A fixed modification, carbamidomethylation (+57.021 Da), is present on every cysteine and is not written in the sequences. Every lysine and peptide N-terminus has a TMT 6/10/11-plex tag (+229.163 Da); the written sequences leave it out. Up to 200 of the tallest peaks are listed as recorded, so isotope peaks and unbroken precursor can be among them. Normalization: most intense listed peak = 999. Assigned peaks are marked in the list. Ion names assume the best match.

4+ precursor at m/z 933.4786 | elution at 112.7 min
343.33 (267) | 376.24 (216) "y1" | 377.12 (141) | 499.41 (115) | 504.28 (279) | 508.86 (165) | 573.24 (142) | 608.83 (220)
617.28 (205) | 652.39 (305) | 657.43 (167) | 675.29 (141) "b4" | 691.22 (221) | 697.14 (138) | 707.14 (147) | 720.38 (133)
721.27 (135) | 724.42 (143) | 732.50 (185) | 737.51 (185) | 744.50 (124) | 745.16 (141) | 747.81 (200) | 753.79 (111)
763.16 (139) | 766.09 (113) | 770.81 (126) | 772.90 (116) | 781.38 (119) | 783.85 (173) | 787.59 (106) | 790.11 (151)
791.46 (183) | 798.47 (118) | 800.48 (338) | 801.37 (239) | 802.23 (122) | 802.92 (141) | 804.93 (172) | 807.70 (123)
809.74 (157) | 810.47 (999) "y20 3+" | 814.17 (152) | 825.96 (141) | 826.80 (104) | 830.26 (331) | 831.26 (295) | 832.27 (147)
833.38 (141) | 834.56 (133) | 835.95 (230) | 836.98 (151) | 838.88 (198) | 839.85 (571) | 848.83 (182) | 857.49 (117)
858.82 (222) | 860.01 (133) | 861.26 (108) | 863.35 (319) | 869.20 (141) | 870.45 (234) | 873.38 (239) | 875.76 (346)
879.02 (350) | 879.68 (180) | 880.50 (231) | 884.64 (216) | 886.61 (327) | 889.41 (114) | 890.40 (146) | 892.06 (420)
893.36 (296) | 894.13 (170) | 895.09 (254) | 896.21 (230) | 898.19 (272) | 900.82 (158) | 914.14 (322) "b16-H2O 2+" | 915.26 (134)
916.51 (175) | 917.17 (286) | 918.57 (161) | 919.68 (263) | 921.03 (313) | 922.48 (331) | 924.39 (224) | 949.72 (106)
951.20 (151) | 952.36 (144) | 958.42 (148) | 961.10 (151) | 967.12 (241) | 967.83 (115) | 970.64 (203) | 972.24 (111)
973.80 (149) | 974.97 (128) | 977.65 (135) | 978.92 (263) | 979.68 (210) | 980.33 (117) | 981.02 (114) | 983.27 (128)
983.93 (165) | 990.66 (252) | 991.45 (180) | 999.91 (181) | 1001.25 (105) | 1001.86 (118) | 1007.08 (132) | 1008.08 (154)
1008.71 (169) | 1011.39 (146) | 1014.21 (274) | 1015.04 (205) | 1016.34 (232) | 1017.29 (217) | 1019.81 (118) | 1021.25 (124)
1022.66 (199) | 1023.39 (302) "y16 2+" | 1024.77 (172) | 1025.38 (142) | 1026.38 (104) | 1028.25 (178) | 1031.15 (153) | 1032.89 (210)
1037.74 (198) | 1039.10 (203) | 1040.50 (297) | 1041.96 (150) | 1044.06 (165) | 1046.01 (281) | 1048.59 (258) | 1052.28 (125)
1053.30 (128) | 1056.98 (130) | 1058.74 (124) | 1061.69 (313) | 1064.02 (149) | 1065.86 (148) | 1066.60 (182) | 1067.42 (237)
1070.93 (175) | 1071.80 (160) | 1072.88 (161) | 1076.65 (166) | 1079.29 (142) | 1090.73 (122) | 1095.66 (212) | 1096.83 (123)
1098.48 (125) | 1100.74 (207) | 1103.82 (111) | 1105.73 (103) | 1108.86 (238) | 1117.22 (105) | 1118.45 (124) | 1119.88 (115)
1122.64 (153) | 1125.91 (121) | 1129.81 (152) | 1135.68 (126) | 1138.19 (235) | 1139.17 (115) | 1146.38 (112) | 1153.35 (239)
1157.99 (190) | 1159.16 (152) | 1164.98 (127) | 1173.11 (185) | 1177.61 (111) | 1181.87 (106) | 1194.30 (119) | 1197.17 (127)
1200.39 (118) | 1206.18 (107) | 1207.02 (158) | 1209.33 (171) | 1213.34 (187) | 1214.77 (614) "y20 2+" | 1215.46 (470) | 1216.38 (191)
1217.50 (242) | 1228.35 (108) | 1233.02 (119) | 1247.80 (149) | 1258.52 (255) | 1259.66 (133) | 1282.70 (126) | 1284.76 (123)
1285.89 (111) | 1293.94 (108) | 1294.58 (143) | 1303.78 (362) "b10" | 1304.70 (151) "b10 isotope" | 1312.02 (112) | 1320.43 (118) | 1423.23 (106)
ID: FPSNLEVEASPQASSAEVNAS(ph)PLWNLAHVK
Conf.: likely, 80%
Runners-up: FPSNLEVEASPQASS(ph)AEVNASPLWNLAHVK (long shot, 5%); none of these (long shot, 15%)
The peaks do not settle the modification site.
Protein: STAGA complex 65 subunit gamma (SUPT7L, O94864); Protein's organism: Homo sapiens; Precursor neutral mass: 3729.885 Da

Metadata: The specimen is from Homo sapiens. Conditions of this sample: strain: HEK293T; material: cells; extract: phosphopeptide enrichment (Fe-NTA); fraction: 1. The protease used was trypsin. Setup: Orbitrap Fusion Lumos, CID. Fragment tolerance: 0.5 m/z.